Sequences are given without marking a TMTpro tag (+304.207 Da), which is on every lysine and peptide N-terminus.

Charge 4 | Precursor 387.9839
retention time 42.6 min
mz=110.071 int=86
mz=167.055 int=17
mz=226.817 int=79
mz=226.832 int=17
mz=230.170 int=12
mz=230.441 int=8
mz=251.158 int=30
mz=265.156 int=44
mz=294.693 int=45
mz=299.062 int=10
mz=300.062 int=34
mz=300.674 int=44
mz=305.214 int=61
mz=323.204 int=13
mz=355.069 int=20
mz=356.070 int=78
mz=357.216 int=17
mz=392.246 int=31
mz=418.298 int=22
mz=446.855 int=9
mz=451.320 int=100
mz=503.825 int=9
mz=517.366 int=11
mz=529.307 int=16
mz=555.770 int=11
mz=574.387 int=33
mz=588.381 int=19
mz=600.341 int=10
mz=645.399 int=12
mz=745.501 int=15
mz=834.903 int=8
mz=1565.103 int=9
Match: SHALFTHK (confidence 99%)
Mods: only the fixed ones
Molecular formula: C59[13C]14H115N15[15N]4O17
Precursor error: -0.3 ppm
Intensity explained: 51%
Cleavages seen: 6 of 7
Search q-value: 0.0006
Species: Bdellovibrio bacteriovorus
Order not shown by the fragments: F5-T6
Fragment ions: 110.07 (imm H), 265.16 (b2^2), 294.69 (y2^2), 300.67 (b3^2), 305.21 (whole tag), 357.22 (b4^2), 392.25 (b1), 451.32 (y1), 529.31 (b2), 588.38 (y2), 600.34 (b3)

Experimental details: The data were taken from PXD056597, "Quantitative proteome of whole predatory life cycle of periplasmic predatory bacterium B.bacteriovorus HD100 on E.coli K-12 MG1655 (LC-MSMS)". Taxonomy: Bdellovibrio bacteriovorus HD100. Recorded for this sample: strain: HD100 and K-12 MG1655; material: cell pellet; genotype: wild type; medium: Ca/HEPES buffer. Proteolysis was carried out with trypsin. MS/MS acquired on Orbitrap Fusion Lumos.